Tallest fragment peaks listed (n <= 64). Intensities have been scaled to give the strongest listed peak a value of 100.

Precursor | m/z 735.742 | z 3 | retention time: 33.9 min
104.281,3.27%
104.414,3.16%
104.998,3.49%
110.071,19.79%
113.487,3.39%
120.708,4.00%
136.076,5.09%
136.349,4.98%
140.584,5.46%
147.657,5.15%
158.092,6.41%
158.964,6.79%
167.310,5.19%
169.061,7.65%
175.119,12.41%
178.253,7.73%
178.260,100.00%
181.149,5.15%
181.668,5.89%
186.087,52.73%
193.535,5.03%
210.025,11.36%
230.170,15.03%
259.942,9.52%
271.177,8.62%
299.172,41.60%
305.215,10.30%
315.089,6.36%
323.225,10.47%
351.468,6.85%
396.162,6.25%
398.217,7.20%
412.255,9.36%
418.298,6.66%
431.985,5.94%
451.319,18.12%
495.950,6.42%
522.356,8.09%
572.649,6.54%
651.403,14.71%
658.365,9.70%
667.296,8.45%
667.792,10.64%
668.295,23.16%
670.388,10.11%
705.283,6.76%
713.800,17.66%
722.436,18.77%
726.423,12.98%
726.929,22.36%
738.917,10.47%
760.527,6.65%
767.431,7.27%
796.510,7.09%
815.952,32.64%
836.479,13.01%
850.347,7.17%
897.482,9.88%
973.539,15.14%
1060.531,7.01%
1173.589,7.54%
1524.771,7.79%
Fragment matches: y1 +K(+304.21) (451.32), y2 +A (522.36), y3 +E (651.40), y4 +A (722.44), y5 +N (836.48), y6 +H (973.54), y10^2 (670.39), y11^2 +H (738.92), y12^2 +G (767.43), y13^2 +P (815.95), y14^2 +Y (897.48), b2 +AN (186.09), b3 +I (299.17), b4 +I (412.26), b2-NH3 (169.06), a2 (158.09), a3 (271.18), immonium H (110.07), immonium Y (136.08), intact tag (305.22)
Proposed sequence: ANIIYPGHGPVIHNAEAK(+304.21) - 99%
Molecular formula: C94[13C]7H158N26[15N]2O27; Monoisotopic mass: 2204.2027 Da; Bonds covered: 13 of 17; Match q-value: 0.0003; Protein match: Endoribonuclease LACTB2 (Lactb2, Q99KR3); Taxon: Mus musculus; Order taken from the database: A1-N2, G9-I12

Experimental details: The specimen is from Mus musculus. Conditions of this sample: material: heart. Protein cleavage by trypsin. For these measurements the instrument was Orbitrap Fusion Lumos and fragmentation was done by HCD.